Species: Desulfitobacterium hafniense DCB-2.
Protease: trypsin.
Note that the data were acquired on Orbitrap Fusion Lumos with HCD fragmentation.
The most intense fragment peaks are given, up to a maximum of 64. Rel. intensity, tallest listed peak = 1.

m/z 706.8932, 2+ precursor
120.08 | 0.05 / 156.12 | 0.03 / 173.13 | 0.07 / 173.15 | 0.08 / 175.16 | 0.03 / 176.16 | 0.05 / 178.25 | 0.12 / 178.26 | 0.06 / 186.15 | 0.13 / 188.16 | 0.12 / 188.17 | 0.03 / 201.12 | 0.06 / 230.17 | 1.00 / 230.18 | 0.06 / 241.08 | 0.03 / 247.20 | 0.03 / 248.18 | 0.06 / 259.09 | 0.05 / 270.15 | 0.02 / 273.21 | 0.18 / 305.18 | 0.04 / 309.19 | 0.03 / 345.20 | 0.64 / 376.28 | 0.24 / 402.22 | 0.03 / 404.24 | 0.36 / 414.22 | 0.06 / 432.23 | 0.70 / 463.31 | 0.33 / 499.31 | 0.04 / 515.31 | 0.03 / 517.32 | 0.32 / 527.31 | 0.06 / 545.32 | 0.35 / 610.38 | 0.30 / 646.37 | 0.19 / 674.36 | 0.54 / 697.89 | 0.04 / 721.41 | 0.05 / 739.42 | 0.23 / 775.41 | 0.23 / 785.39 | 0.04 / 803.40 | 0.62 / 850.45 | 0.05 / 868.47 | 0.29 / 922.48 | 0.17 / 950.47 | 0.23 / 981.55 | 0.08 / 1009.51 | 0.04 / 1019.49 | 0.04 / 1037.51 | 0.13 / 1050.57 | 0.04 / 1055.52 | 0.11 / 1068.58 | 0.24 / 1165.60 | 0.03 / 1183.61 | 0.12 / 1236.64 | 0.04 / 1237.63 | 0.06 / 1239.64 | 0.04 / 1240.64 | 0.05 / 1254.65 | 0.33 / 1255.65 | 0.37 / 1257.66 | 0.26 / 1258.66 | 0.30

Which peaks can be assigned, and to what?
376.28	y1 +K(+229.16)
463.31	y2 +S
610.38	y3 +F
739.42	y4 +E
868.47	y5 +E
981.55	y6 +I
1068.58	y7 +S
345.20	b1 +(+229.16)-D
432.23	b2 +S
545.32	b3 +I
674.36	b4 +E
803.40	b5 +E
950.47	b6 +F
1037.51	b7 +S
721.41	y4-H2O
850.45	y5-H2O
1050.57	y7-H2O
414.22	b2-H2O
527.31	b3-H2O
785.39	b5-H2O
1019.49	b7-H2O
404.24	a2
517.32	a3
646.37	a4
775.41	a5
922.48	a6
1009.51	a7
697.89	parent-H2O++
173.13	int SI-CO
201.12	int SI
241.08	int EE-H2O
259.09	int EE
120.08	F immonium
230.17	tag ion

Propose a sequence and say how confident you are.
(+229.16)-DSIEEFSK(+229.16) [very strong]

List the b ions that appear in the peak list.
b1, b2, b3, b4, b5, b6 and b7.

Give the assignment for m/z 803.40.
m/z 803.40 is identified as b5, representing the first 5 residues (DSIEE), charge 1+.